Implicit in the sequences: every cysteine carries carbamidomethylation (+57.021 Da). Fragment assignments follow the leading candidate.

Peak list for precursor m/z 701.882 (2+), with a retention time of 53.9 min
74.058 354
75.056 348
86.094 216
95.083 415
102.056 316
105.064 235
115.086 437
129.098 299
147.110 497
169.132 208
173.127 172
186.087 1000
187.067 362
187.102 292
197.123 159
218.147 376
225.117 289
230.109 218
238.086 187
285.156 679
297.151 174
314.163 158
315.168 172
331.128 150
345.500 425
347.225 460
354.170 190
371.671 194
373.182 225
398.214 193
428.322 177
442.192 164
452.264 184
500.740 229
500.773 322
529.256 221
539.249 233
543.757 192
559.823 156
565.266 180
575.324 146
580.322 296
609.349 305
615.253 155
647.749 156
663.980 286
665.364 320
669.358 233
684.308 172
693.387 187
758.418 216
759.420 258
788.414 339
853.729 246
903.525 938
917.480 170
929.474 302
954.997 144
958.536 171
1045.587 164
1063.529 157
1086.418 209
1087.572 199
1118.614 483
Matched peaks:
| m/z | ion |
|---|---|
| 147.110 | y1 +K |
| 347.225 | y3 +IS |
| 903.525 | y8 |
| 452.264 | y8 2+ |
| 1118.614 | y10 +SQ |
| 559.823 | y10 2+ |
| 609.349 | y11 2+ +V |
| 186.087 | b2 +GQ |
| 285.156 | b3 +V |
| 354.170 | b4-H2O |
| 693.387 | parent-NH3 2+ |
| 86.094 | imm. L/I |
Possible peptides: {"GQVSQPQLAFISK": "75%"}
Observed mass: 1401.749 Da

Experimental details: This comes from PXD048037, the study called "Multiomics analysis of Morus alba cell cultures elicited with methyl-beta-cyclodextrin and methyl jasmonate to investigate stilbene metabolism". The sample is from Morus alba. Recorded for this sample: material: suspension culture cells; extract: total protein, phenol extraction, tryptic digest. The enzyme used for digestion was trypsin. Mass spectrometer 6550 iFunnel Q-TOF LC/MS, fragmentation CID.